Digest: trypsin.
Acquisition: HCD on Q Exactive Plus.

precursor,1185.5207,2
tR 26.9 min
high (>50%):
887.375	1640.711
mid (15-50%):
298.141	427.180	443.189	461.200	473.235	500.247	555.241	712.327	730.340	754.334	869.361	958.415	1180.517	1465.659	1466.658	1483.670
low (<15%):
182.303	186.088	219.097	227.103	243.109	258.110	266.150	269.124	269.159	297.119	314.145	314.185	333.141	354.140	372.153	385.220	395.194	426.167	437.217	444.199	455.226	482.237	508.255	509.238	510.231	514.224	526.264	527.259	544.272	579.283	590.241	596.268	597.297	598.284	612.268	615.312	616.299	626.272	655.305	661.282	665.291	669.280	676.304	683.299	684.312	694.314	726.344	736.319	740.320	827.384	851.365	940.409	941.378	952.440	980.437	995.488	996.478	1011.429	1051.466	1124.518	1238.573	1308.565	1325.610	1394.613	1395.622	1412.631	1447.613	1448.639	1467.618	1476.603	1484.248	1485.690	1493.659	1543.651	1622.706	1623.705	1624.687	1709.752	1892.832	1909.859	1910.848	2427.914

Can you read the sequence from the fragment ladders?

Precursor m/z 1185.5207 at 2+ works out to 2369.027 Da neutral mass.

The y ladder begins at 19.018 (water plus a proton) and is read from the C-terminus:
y2 219.097: +200.079 = maybe A + E, or C + P; order not shown
y? 333.141: +114.044 = perhaps N, or G + G
y? 461.200: +128.059 = Q
y? 590.241: +129.041 = E
y? 661.282: +71.041 = A
y? 887.375: +226.093 = maybe E + P; order not shown
y? 958.415: +71.040 = A
y? 1543.651: +585.236 = a gap, not read here
y? 1640.711: +97.060 = P
Step from the last y ion to MH+: 729.32 = a gap, not read here

The b series is read from the N-terminus and starts from a proton (1.007):
b? 473.235: +472.228 = a gap, not read here
b? 544.272: +71.037 = A
b? 615.312: +71.040 = A
b? 730.340: +115.028 = D
b? 827.384: +97.044 = P
b? 995.488: +168.104 = maybe A + P; order not shown
b? 1124.518: +129.030 = E
b? 1238.573: +114.055 = N
b? 1325.610: +87.037 = S
b? 1412.631: +87.021 = S
b? 1483.670: +71.039 = A
b? 1709.752: +226.082 = maybe E + P; order not shown

Sequence with mass gaps: [472.228 Da]AADP[168.104 Da]ENSSA[226.082 Da]AEQ[114.044 Da][200.079 Da].

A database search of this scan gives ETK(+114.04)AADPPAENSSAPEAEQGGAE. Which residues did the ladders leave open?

ETK(+114.04) accounts for the 472.228 gap (calc. 472.228).
PA accounts for the 168.104 gap (calc. 168.090).
PE accounts for the 226.082 gap (calc. 226.095).
GG accounts for the 114.044 gap (calc. 114.043).
AE accounts for the 200.079 gap (calc. 200.080).
Calculated mass 2369.026 Da; observed 2369.027 Da.

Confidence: 0.99
Labelled peaks:
219.097: y2 +AE
333.141: y4 +GG
461.200: y5 +Q
590.241: y6 +E
661.282: y7 +A
887.375: y9 +PE
958.415: y10 +A
1543.651: y16
1640.711: y17 +P
473.235: b3 +ETK(+114.04)
544.272: b4 +A
615.312: b5 +A
730.340: b6 +D
827.384: b7 +P
995.488: b9 +PA
1124.518: b10 +E
1238.573: b11 +N
1325.610: b12 +S
1412.631: b13 +S
1483.670: b14 +A
1709.752: b16 +PE
1909.859: b18 +AE
258.110: y3-18
443.189: y5-18
869.361: y9-18
940.409: y10-18
941.378: y10-17
1622.706: y17-18
1623.705: y17-17
455.226: b3-18
526.264: b4-18
597.297: b5-18
598.284: b5-17
712.327: b6-18
1308.565: b12-17
1394.613: b13-18
1395.622: b13-17
1465.659: b14-18
1466.658: b14-17
1892.832: b18-17
186.088: int QG
227.103: int PE
243.109: int QGG
266.150: int PPA
298.141: int PAE
314.145: int QGGA
314.185: int K(+114.04)A
372.153: int EQGG
385.220: int K(+114.04)AA
395.194: int PPAE
427.180: int PEAE
500.247: int K(+114.04)AAD
509.238: int PPAEN
555.241: int PEAEQ
596.268: int PPAENS
612.268: int PEAEQG
1910.848: b18+i